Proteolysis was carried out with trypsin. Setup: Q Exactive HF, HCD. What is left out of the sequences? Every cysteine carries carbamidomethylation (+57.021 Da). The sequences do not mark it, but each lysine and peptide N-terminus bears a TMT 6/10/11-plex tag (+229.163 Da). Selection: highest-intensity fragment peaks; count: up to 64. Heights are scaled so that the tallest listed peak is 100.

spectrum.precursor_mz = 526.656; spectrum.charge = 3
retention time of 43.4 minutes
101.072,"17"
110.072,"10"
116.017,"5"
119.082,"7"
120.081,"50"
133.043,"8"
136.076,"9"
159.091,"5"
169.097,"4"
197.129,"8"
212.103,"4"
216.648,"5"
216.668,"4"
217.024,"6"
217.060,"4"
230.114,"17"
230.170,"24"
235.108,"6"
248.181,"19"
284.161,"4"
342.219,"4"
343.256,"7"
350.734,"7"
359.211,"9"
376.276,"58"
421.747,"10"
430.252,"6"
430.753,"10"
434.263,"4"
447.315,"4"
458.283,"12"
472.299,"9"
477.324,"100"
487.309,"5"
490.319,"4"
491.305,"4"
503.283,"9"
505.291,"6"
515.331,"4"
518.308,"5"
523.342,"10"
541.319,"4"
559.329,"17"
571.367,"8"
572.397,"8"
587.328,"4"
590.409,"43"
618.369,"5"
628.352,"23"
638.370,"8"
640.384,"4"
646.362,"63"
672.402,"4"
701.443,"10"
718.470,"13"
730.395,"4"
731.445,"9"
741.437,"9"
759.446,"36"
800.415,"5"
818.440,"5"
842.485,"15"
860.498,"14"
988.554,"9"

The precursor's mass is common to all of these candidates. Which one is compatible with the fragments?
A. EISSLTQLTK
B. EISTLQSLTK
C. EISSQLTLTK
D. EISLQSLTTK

EISSLTQLTK, labeled A. Matching b and y ions: 11 for A, 7 for B, 8 for C and 6 for D.

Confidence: 99%
Interpreted peaks: 101.07 imm Q, 212.10 internal TQ-H2O, 230.11 internal TQ, 230.17 cleaved tag, 350.73 y4-H2O^2, 359.21 b1, 376.28 y1, 472.30 b2, 477.32 y2, 541.32 b3-H2O, 559.33 b3, 572.40 y3-H2O, 590.41 y3, 618.37 a4, 628.35 b4-H2O, 646.36 b4, 701.44 y4-NH3, 718.47 y4, 741.44 b5-H2O, 759.45 b5, 842.49 b6-H2O, 860.50 b6, 988.55 b7